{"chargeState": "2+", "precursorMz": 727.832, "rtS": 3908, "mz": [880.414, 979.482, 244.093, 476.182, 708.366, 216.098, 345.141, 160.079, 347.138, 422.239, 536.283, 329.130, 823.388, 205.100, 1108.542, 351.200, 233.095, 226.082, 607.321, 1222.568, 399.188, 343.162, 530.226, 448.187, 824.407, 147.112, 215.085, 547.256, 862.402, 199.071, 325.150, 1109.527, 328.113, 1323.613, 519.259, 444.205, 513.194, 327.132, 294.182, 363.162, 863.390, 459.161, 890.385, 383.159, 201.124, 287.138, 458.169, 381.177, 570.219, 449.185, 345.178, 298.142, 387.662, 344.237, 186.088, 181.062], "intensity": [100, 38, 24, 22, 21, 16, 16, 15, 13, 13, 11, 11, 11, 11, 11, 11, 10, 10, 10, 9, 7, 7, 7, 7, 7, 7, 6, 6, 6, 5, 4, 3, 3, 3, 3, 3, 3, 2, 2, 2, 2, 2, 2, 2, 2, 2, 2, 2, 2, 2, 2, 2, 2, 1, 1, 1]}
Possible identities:
#1 MTNEVGDTANAGFK (confidence 99%)
Modified residues: none | Chemical formula: C60H95N17O23S | Theoretical neutral mass: 1453.6507 Da | Matched intensity: 82% | Bond coverage: 13 of 13 | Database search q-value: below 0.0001 | From protein: Putative membrane protein (yvqG, Q6MHB4) | Observed mass: 1453.649 Da | Stretches of unproven order: none
Explained peaks: y(1) 147.112, internal AN 186.088, a(2) 205.100, b(2)-H2O 215.085, internal TN 216.098, internal NE-H2O 226.082, b(2) 233.095, internal NE 244.093, y(2) 294.182, internal NEV-H2O 325.150, internal TNE-H2O 327.132, b(3)-H2O 329.130, internal NEV 343.162, internal TNE 345.141, b(3) 347.138, y(3) 351.200, y(4) 422.239, internal TNEV 444.205, a(4) 448.187, b(4)-H2O 458.169, b(4) 476.182, y(5)-NH3 519.259, y(5) 536.283, y(6) 607.321, y(7) 708.366, y(8) 823.388, y(9)-H2O 862.402, y(9)-NH3 863.390, y(9) 880.414, y(10) 979.482, y(12) 1222.568, y(13) 1323.613

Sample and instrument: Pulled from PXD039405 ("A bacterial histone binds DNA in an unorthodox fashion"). Sample details: organism: Bdellovibrio bacteriovorus; material: cells; extract: whole cell extract; method: Q Exactive, HCD, 120 min gradient. The digest was prepared with trypsin. The data were collected using HCD fragmentation.